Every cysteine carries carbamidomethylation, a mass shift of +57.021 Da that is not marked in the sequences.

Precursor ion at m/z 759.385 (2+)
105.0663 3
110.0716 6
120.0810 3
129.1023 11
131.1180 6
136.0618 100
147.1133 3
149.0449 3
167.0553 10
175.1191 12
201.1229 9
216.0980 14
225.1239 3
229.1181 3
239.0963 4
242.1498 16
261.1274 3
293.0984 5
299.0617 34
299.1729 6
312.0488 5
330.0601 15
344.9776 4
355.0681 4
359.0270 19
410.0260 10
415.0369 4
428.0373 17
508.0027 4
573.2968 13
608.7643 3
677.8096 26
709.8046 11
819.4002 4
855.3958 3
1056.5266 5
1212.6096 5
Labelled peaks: {"y1 +R": 175.12, "y5": 573.30, "y7 +M[Oxidation]V": 819.40, "b2 +LQ": 242.15, "b3 +G": 299.17, "y10-64": 1056.53, "b2-17": 225.12}
Possible peptides:
1) LQGVDSVM[Oxidation]VPTAER - 0.90
Mods: oxidation on M8
Molecular formula: C63H108N18O23S
Share of listed intensity explained: 15%
Bonds covered: 5 of 13
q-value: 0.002
Measured neutral mass: 1516.755 Da

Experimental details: The sample was sourced from Klebsiella pneumoniae. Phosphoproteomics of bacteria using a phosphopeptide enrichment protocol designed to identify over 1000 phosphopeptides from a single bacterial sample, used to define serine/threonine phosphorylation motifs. The sample: extract: phosphopeptide enrichment. The protease here was trypsin. The mass spectrometer was TripleTOF 5600.